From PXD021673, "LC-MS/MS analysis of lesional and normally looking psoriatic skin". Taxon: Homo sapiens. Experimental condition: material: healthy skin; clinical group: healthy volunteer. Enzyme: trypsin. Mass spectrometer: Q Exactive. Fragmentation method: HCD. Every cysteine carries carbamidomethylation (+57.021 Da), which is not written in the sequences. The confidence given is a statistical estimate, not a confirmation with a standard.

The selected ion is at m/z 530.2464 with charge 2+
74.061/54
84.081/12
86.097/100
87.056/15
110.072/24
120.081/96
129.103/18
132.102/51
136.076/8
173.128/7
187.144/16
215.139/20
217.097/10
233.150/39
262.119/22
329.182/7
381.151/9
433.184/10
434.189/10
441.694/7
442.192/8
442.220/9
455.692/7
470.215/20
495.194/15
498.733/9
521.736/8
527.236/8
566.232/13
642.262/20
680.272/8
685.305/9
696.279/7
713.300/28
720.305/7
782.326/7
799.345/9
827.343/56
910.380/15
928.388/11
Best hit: FNAHGDANTI
Est. probability: 99%
Mods: none; Molecular formula: C45H66N14O16; Precursor error: +0.1 ppm; Intensity explained: 80%; Bond coverage: 7 of 9; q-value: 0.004; From protein: Galectin-1 (LGALS1, P09382); Taxon: Homo sapiens; Cleavage: one end was not made by the enzyme; Order not shown by the fragments: F1-N2, A3-H4
Fragment annotation: 132.102 y(1)+, 233.150 y(2)+, 262.119 b(2)+, 470.215 b(4)+, 527.236 b(5)+, 642.262 b(6)+, 713.300 b(7)+, 827.343 b(8)+, 928.388 b(9)+, 215.139 y(2)-H2O+, 329.182 y(3)-H2O+, 696.279 b(7)-NH3+, 910.380 b(9)-H2O+, 455.692 b(9)-H2O++, 442.220 a(4)+, 685.305 a(7)+, 799.345 a(8)+, 521.736 precursor-NH3++, 381.151 int AHGD, 74.061 T immonium, 86.097 L/I immonium, 87.056 N immonium, 110.072 H immonium, 120.081 F immonium